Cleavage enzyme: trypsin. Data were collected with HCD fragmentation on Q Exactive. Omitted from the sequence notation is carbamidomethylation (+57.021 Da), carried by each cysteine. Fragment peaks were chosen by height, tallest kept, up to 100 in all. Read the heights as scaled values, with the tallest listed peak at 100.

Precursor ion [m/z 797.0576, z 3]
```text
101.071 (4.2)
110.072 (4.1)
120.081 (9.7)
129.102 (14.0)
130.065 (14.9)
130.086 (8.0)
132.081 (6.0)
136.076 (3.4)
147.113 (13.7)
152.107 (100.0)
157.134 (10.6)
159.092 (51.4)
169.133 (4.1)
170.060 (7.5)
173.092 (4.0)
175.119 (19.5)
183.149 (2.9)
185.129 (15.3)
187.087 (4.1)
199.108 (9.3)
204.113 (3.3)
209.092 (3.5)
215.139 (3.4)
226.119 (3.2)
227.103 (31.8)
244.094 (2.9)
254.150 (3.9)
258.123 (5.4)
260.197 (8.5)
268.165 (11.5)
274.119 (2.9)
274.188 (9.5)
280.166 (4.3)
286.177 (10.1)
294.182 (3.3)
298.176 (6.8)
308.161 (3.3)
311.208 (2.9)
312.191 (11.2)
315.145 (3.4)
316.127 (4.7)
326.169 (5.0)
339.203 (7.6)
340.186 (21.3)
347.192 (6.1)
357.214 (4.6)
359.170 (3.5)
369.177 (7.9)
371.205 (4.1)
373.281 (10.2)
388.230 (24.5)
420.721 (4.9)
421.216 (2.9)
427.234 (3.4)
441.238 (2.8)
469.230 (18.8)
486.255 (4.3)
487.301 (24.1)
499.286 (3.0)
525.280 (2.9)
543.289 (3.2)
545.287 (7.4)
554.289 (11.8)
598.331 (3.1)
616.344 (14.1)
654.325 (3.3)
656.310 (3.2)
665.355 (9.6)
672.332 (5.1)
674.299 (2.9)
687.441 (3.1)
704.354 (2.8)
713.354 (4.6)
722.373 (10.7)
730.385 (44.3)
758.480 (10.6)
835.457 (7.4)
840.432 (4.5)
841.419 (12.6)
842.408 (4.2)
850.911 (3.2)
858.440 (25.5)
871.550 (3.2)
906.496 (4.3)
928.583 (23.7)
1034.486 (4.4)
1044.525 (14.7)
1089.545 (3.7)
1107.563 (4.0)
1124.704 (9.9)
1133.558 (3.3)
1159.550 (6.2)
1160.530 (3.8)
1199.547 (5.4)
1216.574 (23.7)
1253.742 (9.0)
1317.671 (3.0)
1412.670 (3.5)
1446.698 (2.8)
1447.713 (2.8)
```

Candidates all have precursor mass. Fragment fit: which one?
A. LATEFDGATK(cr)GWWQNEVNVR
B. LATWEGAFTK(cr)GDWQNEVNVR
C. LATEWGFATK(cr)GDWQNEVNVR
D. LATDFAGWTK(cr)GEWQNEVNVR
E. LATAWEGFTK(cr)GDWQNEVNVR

It is E, LATAWEGFTK(cr)GDWQNEVNVR. Series b and y, matched ions: 11 for A, 13 for B, 13 for C, 10 for D and 15 for E.

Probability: 99%
Explained peaks: 101.07 (imm(Q)), 120.08 (imm(F)), 157.13 (a2), 159.09 (imm(W)), 173.09 (int(AT)), 175.12 (y1), 185.13 (b2), 244.09 (int(NE)), 254.15 (int(K(cr)G)), 258.12 (int(AW)), 268.17 (b3-H2O), 274.19 (y2), 280.17 (int(TK(cr)-H2O)), 286.18 (b3), 298.18 (int(TK(cr))), 315.15 (int(WQ)), 316.13 (int(WE)), 339.20 (b4-H2O), 357.21 (b4), 359.17 (int(TAW)), 369.18 (int(K(cr)GD)), 371.21 (y3-NH3), 388.23 (y3), 420.72 (y7-H2O^2), 421.22 (y7-NH3^2), 487.30 (y4), 525.28 (b5-H2O), 543.29 (b5), 598.33 (y5-H2O), 616.34 (y5), 654.33 (b6-H2O), 672.33 (b6), 713.35 (y6-NH3), 730.39 (y6), 840.43 (y7-H2O), 841.42 (y7-NH3), 850.91 (y14-NH3^2), 858.44 (y7), 1044.53 (y8), 1159.55 (y9), 1199.55 (y10-NH3), 1216.57 (y10)